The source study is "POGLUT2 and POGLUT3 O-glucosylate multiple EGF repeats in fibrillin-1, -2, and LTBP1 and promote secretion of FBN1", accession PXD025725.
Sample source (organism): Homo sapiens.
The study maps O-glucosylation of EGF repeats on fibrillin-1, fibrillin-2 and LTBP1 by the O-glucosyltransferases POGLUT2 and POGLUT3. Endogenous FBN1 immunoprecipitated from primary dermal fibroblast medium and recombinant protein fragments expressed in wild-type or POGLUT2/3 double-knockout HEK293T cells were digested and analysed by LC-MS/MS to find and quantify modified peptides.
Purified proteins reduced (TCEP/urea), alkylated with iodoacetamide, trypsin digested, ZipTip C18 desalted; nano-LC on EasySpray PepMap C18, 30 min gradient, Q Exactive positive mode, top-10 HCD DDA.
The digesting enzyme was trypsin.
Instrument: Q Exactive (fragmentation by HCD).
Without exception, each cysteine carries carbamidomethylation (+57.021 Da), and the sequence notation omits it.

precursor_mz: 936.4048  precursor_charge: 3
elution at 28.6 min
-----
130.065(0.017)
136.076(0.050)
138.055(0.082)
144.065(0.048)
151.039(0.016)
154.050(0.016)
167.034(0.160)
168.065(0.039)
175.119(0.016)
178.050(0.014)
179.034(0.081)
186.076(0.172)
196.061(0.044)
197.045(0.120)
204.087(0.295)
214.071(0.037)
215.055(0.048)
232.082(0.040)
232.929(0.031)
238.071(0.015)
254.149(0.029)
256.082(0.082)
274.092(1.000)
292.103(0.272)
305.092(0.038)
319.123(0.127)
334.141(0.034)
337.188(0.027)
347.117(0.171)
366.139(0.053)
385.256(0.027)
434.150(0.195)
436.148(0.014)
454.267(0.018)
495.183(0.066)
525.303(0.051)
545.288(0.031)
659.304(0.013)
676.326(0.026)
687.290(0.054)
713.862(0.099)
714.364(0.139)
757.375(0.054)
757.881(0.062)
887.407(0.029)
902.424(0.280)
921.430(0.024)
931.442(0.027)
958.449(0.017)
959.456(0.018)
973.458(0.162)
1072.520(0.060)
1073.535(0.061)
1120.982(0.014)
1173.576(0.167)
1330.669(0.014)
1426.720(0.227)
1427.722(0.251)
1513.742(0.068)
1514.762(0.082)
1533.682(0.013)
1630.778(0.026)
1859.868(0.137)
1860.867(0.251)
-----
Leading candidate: CWSPGVTVAPEMCPIR with O-linked sugar of composition HexNAc1Hex1NeuAc2 (+947.323 Da) (unlocalised), probable, 90%
Neutral mass: 2806.193 Da
Explained peaks:
175.119 → y1 +R
385.256 → y3 +PI
545.288 → y4 +C
676.326 → y5 +M
902.424 → y7 +PE
973.458 → y8 +A
1072.520 → y9 +V
1173.576 → y10 +T
1426.720 → y13 +PGV
713.862 → y13²⁺
1513.742 → y14 +S
757.375 → y14²⁺
347.117 → b2 +CW
434.150 → b3 +S
687.290 → b6 +PGV
887.407 → b8 +TV
958.449 → b9 +A
659.304 → y5-NH3
319.123 → a2
138.055 → HexNAc fragment oxonium
144.065 → HexNAc fragment oxonium
168.065 → HexNAc-2H2O oxonium
186.076 → HexNAc-H2O oxonium
204.087 → HexNAc oxonium
274.092 → NeuAc-H2O oxonium
292.103 → NeuAc oxonium
366.139 → HexHexNAc oxonium
1859.868 → Y0
254.149 → PGV internal
454.267 → PGVTV internal
525.303 → PGVTVA internal
714.364 → y13²⁺ isotope
757.881 → y14²⁺ isotope
959.456 → b9 isotope
1427.722 → y13 isotope
1860.867 → Y0 isotope